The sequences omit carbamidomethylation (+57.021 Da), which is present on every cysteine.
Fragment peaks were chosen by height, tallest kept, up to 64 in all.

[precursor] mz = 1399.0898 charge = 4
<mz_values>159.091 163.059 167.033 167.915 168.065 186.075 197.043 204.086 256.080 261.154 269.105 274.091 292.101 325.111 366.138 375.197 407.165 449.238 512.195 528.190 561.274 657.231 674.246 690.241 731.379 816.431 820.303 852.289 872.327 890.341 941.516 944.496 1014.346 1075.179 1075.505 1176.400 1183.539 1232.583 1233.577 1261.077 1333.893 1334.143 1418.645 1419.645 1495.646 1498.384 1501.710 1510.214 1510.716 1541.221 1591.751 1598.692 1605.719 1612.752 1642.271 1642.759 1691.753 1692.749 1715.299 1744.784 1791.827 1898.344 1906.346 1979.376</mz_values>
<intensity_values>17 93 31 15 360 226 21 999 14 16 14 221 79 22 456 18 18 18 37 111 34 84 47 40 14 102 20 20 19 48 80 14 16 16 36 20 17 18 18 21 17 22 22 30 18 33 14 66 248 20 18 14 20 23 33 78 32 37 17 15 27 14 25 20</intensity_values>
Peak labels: none
Candidates, best first: no peptide assigned
Observed mass: 5592.330 Da

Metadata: Cleaved with trypsin. Fragmentation method: HCD.